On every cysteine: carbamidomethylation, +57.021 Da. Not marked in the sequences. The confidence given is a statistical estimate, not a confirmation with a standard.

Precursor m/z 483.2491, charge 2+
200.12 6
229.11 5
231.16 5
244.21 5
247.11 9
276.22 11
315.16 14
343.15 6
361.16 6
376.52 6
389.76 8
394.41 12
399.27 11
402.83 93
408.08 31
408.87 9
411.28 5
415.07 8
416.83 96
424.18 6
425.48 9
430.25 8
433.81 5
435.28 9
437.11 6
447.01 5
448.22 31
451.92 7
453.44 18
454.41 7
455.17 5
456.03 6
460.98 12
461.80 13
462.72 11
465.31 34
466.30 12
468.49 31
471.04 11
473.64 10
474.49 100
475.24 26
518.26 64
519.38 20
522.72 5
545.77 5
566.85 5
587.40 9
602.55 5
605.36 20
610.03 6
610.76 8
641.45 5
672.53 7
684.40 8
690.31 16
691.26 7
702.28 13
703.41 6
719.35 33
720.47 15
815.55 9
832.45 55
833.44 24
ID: FKELSNID
Confidence: 0.98
Modified residues: none | Formula: C43H68N10O15 | Precursor error: -3.0 ppm | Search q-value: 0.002 | Cleavage: one end was not made by the enzyme | Order taken from the database: F1-K2, E3-L4
Assignments:
- 247.11: y2
- 361.16: y3
- 448.22: y4
- 690.31: y6
- 276.22: b2
- 518.26: b4
- 605.36: b5
- 719.35: b6
- 832.45: b7
- 416.83: b7^2+
- 229.11: y2-18
- 343.15: y3-18
- 587.40: b5-18
- 702.28: b6-17
- 474.49: precursor-18^2+
- 519.38: b4 iso1
- 691.26: y6 iso1
- 703.41: b6-17 iso1
- 720.47: b6 iso1
- 833.44: b7 iso1

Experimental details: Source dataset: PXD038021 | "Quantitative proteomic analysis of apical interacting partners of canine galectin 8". Species: Canis lupus familiaris. The study asks which apical surface proteins of polarized canine epithelial cells bind extracellular galectin 8, which lengthens primary cilia. Apical proteins were biotinylated, incubated with GST-galectin 8, purified by two-step affinity purification and identified by GeLC-MS/MS in two independent experiments. Digestion was done with trypsin. The instrument was LTQ Orbitrap Elite, and the fragmentation method was CID. Fragments were measured at unit resolution, so match them within 0.5 m/z.